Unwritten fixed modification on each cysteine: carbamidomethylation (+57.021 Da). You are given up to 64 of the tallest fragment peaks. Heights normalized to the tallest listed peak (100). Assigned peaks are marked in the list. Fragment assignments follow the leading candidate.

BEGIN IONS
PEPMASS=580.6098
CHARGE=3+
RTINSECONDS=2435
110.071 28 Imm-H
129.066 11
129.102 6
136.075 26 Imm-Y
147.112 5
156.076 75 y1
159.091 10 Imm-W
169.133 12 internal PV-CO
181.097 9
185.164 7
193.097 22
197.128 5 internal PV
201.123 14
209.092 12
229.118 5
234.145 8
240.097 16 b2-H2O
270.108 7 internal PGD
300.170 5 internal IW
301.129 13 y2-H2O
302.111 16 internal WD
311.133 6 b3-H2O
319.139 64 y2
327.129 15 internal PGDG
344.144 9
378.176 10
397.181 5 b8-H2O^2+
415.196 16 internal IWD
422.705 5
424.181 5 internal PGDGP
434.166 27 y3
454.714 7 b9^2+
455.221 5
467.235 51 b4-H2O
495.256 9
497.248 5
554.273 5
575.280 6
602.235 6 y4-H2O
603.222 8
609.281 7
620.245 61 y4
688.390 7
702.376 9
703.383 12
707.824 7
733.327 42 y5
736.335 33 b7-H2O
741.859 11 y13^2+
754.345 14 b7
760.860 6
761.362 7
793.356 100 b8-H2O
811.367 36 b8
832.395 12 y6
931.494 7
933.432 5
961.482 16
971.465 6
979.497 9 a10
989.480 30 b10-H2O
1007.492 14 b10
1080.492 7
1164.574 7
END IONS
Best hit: Q[Deamidated]QARPGDGPVIWDYH
Reliability: 95%
Alternative assignments: -
PTMs: deamidation on Q1 | Molecular formula: C78H110N22O24 | Intensity explained: 75% | Bonds covered: 9 of 14 | Protein: Protein N-terminal glutamine amidohydrolase (NTAQ1, Q96HA8) | Precursor neutral mass: 1738.808 Da

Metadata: The sample under study is from Homo sapiens. MS/MS fragmentation: HCD.